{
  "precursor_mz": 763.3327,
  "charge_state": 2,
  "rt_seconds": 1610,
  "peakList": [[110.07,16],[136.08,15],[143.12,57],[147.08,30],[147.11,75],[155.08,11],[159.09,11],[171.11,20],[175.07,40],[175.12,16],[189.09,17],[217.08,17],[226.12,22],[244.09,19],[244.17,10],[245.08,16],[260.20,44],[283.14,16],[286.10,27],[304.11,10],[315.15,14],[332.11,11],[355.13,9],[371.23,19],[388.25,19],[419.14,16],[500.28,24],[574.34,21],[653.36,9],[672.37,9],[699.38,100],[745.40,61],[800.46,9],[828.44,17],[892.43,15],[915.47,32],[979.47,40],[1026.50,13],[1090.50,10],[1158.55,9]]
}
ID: SSEDQSM(+15.99)GNWQIK
Conf.: secure
Not ruled out: nothing close
Calculated monoisotopic mass: 1524.6515 Da; Error: -0.4 ppm; Intensity explained: 60%; Cleavages seen: 10 of 12; Observed mass: 1524.651 Da
Marked peaks: 147.08 (a2) | 147.11 (y1) | 159.09 (immonium W) | 175.07 (b2) | 189.09 (SE-CO internal) | 217.08 (SE internal) | 244.09 (DQ internal) | 245.08 (ED internal) | 260.20 (y2) | 286.10 (b3-H2O) | 304.11 (b3) | 315.15 (WQ internal) | 332.11 (SED internal) | 371.23 (y3-NH3) | 388.25 (y3) | 419.14 (b4) | 574.34 (y4) | 745.40 (y6) | 892.43 (y7) | 915.47 (y8-CH4SO) | 979.47 (y8) | 1090.50 (y9-NH3) | 1158.55 (y10-CH4SO)

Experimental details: Sample source (organism): Canis lupus familiaris. Conditions of this sample: material: secretome (conditioned medium) of adipose-derived mesenchymal stem cells; medium: DMEM low glucose. Enzyme used for proteolysis: trypsin. Source instrument: Q Exactive Plus.